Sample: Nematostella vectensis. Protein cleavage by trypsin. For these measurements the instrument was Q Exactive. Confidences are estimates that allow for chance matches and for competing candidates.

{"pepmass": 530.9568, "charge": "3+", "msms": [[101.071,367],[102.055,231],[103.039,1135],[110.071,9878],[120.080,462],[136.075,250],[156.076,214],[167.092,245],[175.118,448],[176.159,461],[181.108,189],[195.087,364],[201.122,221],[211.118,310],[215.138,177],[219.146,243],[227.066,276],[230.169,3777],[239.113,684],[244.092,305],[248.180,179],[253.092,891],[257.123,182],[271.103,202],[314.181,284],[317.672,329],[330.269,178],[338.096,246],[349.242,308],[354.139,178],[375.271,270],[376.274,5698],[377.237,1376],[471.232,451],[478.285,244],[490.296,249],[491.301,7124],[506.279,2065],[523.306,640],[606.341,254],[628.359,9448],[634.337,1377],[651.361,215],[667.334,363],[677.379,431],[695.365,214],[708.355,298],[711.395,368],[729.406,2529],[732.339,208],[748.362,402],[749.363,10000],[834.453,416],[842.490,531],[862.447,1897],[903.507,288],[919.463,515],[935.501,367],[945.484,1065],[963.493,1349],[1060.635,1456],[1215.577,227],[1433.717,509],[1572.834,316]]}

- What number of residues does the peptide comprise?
  The peptide has 9 residues.

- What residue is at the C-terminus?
  Lysine (K)

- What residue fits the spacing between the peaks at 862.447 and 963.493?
  The match is threonine (T): gap 101.046, residue mass 101.048.

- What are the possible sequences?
  [+229.1629]-FEQDLTHDK[+229.1629] [very strong, 99%]

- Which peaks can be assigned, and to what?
  b4 749.36
H immonium 110.07
y3 628.36
y2 491.30
y1 376.27
whole tag 230.17
y4 729.41
b2 506.28
b5 862.45
b3 634.34
b1 377.24
b6 963.49
b6-H2O 945.48
HD internal 253.09
TH internal 239.11
y5 842.49
F immonium 120.08
a5 834.45
y4-H2O 711.40
a6 935.50
Q immonium 101.07
TH-CO internal 211.12
a1 349.24
QD internal 244.09
a3 606.34
a2 478.29
E immonium 102.06
b8 1215.58
b4-NH3 732.34
THD internal 354.14
LT internal 215.14

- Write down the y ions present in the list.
  y1, y2, y3, y4 and y5.

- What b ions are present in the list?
  b1, b2, b3, b4, b5, b6 and b8.